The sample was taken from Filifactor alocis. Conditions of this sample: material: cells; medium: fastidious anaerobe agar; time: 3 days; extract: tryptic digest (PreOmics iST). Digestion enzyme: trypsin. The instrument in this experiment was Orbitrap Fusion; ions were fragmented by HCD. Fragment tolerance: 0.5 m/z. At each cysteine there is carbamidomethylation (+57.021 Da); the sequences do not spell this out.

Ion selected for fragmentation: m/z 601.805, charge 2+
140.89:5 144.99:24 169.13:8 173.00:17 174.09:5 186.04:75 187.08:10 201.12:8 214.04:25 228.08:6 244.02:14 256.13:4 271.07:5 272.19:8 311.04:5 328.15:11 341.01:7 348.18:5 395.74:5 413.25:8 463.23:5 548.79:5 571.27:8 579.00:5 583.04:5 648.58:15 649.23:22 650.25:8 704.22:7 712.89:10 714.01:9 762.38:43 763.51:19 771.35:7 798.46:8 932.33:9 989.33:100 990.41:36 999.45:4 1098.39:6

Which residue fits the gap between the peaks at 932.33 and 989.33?
The gap amounts to 57.00; the matching residue is glycine (G) at residue mass 57.02.

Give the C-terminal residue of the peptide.
K, lysine.

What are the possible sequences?
* NVGGILGEDSNK: 99%

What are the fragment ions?
y3 +SNK = 348.18; y4 +D = 463.23; y6 +GE = 649.23; y7 +L = 762.38; y9 +GI = 932.33; y10 +G = 989.33; b2 +NV = 214.04; b3 +G = 271.07; b4 +G = 328.15; y2-17 = 244.02; b4-17 = 311.04; a2 = 186.04; a5 = 413.25; y6 iso1 = 650.25; y7 iso1 = 763.51; y10 iso1 = 990.41